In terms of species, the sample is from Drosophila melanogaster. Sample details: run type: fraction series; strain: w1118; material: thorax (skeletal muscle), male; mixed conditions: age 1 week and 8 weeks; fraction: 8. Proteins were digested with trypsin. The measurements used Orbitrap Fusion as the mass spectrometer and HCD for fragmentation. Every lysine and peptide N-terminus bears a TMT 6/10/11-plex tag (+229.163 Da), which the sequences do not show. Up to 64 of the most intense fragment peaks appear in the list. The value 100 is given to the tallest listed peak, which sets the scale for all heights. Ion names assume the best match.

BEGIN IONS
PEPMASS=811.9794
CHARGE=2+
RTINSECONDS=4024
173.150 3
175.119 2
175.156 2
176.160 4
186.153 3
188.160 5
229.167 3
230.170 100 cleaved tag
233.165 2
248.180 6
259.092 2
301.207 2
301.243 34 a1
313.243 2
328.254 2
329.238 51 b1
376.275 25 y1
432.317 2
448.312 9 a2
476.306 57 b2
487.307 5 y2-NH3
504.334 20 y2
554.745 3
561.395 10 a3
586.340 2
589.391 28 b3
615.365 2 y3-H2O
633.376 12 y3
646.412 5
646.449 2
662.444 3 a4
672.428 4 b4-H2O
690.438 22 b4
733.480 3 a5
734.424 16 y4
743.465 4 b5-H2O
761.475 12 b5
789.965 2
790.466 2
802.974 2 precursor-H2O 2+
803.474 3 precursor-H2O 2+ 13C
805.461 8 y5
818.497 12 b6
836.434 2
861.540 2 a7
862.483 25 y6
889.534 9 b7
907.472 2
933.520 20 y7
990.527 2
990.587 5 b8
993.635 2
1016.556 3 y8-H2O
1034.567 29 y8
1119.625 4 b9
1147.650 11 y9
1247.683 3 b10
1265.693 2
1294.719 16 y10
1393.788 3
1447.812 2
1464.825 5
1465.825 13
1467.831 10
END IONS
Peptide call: VFITAGATEQK, secure
Molecular formula: C68[13C]8H125N15[15N]2O21; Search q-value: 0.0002; Protein: Dynactin subunit 4 (DCTN4-p62, Q7K130); Location: 502-512; Organism: Drosophila melanogaster; Neutral mass: 1621.944 Da; Residues whose order the peaks leave open: none